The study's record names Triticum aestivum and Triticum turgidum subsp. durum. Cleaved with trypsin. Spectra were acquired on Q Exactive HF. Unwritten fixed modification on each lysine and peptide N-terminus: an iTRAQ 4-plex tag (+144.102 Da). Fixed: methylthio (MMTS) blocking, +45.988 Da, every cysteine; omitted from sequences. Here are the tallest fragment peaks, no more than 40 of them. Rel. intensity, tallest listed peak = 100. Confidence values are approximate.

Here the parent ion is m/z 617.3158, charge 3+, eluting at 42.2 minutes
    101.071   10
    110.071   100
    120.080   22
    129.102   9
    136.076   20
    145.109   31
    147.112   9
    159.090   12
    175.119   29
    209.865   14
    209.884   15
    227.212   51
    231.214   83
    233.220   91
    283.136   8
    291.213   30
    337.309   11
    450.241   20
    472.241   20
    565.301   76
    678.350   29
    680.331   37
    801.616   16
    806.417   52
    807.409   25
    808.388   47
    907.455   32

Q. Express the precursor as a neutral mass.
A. The expression (m/z − 1.00728) × 3 evaluates to 1848.926 Da.

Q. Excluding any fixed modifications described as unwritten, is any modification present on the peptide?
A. No, none to report.

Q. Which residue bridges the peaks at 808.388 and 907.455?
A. The residue matching the gap of 99.067 is valine (V), residue mass 99.068.

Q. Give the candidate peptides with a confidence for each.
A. TGFDLQHVQDGLYGR
Confidence: confident
Alternative assignments: none found

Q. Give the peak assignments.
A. {"immonium H": 110.071, "y(5)": 565.301, "b(6)": 806.417, "y(7)": 808.388, "y(6)": 680.331, "y(8)": 907.455, "whole tag": 145.109, "b(5)": 678.350, "y(1)": 175.119, "immonium F": 120.080, "b(7)++": 472.241, "b(3)": 450.241, "immonium Y": 136.076, "immonium Q": 101.071}

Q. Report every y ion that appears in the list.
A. y1, y5, y6, y7 and y8.

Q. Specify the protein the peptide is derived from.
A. Methanethiol oxidase (TRITD_3Av1G241410, A0A9R0RXI5, Triticum turgidum), residues 232 to 246 (shared; other genes: 3).